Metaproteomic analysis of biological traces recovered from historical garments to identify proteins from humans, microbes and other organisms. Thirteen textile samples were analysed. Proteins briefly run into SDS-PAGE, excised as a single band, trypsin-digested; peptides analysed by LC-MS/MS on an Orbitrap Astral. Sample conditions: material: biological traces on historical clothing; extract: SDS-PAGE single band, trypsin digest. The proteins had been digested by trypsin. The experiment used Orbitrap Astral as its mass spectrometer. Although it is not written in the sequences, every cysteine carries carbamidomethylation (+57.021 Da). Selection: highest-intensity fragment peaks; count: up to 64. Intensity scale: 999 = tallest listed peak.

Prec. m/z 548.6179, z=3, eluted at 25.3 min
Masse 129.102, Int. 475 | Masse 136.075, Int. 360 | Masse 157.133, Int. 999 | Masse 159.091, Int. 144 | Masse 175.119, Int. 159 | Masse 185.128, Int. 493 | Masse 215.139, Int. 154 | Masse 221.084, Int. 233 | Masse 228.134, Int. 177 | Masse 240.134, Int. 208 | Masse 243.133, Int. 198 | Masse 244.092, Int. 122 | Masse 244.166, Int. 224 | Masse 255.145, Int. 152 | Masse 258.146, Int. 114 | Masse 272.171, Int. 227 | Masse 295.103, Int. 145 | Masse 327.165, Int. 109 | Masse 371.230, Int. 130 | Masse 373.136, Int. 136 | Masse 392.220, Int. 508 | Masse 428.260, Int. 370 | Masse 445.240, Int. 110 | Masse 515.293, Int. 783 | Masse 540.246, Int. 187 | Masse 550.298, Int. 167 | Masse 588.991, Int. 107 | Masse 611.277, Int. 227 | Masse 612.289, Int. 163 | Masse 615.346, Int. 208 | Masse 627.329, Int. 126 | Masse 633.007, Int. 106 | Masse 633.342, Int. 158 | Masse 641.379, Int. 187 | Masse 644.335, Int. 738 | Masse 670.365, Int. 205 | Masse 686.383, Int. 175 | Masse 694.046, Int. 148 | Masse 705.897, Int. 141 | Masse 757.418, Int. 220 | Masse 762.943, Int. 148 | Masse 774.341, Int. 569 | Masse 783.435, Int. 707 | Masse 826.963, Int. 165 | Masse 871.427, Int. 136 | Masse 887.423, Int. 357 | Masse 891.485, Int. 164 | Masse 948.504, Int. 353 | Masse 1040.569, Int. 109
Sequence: AHSVTDYLIESGVPR, 99%
Chemical formula: C72H114N20O24
Monoisotopic mass: 1642.8315 Da
Error: +0.2 ppm
Share of listed intensity explained: 33%
Bonds covered: 8 of 14
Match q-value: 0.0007
Order taken from the database: A1-D6, G12-V13
What each peak is:
Masse 129.102, Int. 475 <n/a> | Masse 136.075, Int. 360 <immonium Y> | Masse 157.133, Int. 999 <n/a> | Masse 159.091, Int. 144 <n/a> | Masse 175.119, Int. 159 <y1> | Masse 185.128, Int. 493 <n/a> | Masse 215.139, Int. 154 <n/a> | Masse 221.084, Int. 233 <n/a> | Masse 228.134, Int. 177 <n/a> | Masse 240.134, Int. 208 <n/a> | Masse 243.133, Int. 198 <n/a> | Masse 244.092, Int. 122 <n/a> | Masse 244.166, Int. 224 <n/a> | Masse 255.145, Int. 152 <y2-NH3> | Masse 258.146, Int. 114 <n/a> | Masse 272.171, Int. 227 <y2> | Masse 295.103, Int. 145 <n/a> | Masse 327.165, Int. 109 <n/a> | Masse 371.230, Int. 130 <n/a> | Masse 373.136, Int. 136 <n/a> | Masse 392.220, Int. 508 <n/a> | Masse 428.260, Int. 370 <y4> | Masse 445.240, Int. 110 <n/a> | Masse 515.293, Int. 783 <y5> | Masse 540.246, Int. 187 <n/a> | Masse 550.298, Int. 167 <n/a> | Masse 588.991, Int. 107 <n/a> | Masse 611.277, Int. 227 <b6> | Masse 612.289, Int. 163 <n/a> | Masse 615.346, Int. 208 <n/a> | Masse 627.329, Int. 126 <n/a> | Masse 633.007, Int. 106 <n/a> | Masse 633.342, Int. 158 <n/a> | Masse 641.379, Int. 187 <n/a> | Masse 644.335, Int. 738 <y6> | Masse 670.365, Int. 205 <n/a> | Masse 686.383, Int. 175 <n/a> | Masse 694.046, Int. 148 <n/a> | Masse 705.897, Int. 141 <n/a> | Masse 757.418, Int. 220 <y7> | Masse 762.943, Int. 148 <n/a> | Masse 774.341, Int. 569 <b7> | Masse 783.435, Int. 707 <n/a> | Masse 826.963, Int. 165 <n/a> | Masse 871.427, Int. 136 <n/a> | Masse 887.423, Int. 357 <b8> | Masse 891.485, Int. 164 <n/a> | Masse 948.504, Int. 353 <n/a> | Masse 1040.569, Int. 109 <n/a>
Probably mixed in: IALNEELEKIEKPAGISNPK, charge 4, m/z 549.06; its peaks: 185.128 = b2 | 244.166 = y2 | 445.240 = y4 | 615.346 = y6 | 686.383 = y7 | 783.435 = y8 | 1040.569 = y10